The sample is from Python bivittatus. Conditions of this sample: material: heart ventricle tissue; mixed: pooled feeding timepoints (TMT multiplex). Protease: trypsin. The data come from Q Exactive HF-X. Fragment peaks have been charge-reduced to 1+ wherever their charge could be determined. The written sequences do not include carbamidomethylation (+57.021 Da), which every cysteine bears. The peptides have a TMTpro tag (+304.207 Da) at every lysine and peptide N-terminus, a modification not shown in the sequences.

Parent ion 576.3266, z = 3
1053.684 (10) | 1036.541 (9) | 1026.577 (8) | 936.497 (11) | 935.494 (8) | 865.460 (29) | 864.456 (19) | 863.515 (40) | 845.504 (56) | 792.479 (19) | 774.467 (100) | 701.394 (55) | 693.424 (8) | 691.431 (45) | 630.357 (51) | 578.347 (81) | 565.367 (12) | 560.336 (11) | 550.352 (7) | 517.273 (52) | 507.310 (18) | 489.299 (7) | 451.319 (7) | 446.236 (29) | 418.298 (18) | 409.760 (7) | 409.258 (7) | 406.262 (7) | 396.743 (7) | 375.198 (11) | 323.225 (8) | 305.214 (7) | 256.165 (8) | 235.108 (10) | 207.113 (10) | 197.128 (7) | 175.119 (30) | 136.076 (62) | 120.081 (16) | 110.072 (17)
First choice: TTALTAYALAAAER
Match confidence: high, 99%
Modifications: only the fixed ones | Calculated mass: 1725.9586 Da | Precursor error: -0.4 ppm | Intensity explained: 82% | Cleavages seen: 12 of 13 | Protein match: Complement C3 (C3, A0A9F2KVZ1) | Taxon: Python bivittatus | Observed mass: 1725.958 Da | Peptide ends: one end was not made by the enzyme | Order taken from the database: A12-E13
Assigned peaks:
1053.684 (10) [n/a] | 1036.541 (9) [y10] | 1026.577 (8) [b7] | 936.497 (11) [n/a] | 935.494 (8) [y9] | 865.460 (29) [n/a] | 864.456 (19) [y8] | 863.515 (40) [b6] | 845.504 (56) [b6-H2O] | 792.479 (19) [b5] | 774.467 (100) [b5-H2O] | 701.394 (55) [y7] | 693.424 (8) [n/a] | 691.431 (45) [b4] | 630.357 (51) [y6] | 578.347 (81) [b3] | 565.367 (12) [n/a] | 560.336 (11) [b3-H2O] | 550.352 (7) [a3] | 517.273 (52) [y5] | 507.310 (18) [b2] | 489.299 (7) [b2-H2O] | 451.319 (7) [n/a] | 446.236 (29) [y4] | 418.298 (18) [n/a] | 409.760 (7) [n/a] | 409.258 (7) [n/a] | 406.262 (7) [b1] | 396.743 (7) [n/a] | 375.198 (11) [y3] | 323.225 (8) [n/a] | 305.214 (7) [tag ion] | 256.165 (8) [internal ALA] | 235.108 (10) [internal AY] | 207.113 (10) [internal AY-CO] | 197.128 (7) [n/a] | 175.119 (30) [y1] | 136.076 (62) [imm Y] | 120.081 (16) [n/a] | 110.072 (17) [n/a]